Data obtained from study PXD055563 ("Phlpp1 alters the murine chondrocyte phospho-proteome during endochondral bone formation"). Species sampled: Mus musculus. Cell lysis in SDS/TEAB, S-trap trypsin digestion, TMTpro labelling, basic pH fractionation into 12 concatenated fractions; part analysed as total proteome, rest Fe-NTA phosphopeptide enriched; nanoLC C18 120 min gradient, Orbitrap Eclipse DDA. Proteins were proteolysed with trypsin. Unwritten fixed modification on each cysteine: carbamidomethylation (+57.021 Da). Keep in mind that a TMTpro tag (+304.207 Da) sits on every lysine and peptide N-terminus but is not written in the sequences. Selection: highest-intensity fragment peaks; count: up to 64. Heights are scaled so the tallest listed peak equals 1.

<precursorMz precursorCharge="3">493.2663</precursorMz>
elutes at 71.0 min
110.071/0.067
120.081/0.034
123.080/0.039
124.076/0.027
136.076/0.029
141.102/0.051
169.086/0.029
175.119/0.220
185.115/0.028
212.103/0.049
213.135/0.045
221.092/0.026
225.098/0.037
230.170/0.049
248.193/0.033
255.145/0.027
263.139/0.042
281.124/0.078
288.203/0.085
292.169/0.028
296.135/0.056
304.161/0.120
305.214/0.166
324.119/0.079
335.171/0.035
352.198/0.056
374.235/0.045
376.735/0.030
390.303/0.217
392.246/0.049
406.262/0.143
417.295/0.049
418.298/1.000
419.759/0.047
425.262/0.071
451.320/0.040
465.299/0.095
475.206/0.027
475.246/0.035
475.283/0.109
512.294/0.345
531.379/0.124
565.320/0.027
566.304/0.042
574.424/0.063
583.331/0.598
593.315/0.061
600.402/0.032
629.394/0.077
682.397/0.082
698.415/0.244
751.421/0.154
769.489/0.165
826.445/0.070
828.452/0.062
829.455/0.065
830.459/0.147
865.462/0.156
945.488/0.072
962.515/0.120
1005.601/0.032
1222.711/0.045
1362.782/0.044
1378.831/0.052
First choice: LPNS[+79.9663]VASHIR
Estimated confidence: 99%
Modifications: phosphorylation on S4; Theoretical neutral mass: 1476.7775 Da; Precursor error: -0.3 ppm; Matched intensity: 61%; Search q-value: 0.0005
Ion assignments:
418.298 b1
583.331 y5
512.294 y4
698.415 b4-H3PO4
175.119 y1
390.303 a1
305.214 tag ion
865.462 y8-H3PO4
751.421 y7-H3PO4
962.515 y9-H3PO4
288.203 y2
682.397 y6
629.394 b3
425.262 y3
110.071 immonium H
296.135 internal-ASH
212.103 internal-PN
213.135 y3++
566.304 y5-NH3
225.098 internal-SH
292.169 y5++
565.320 y5-H2O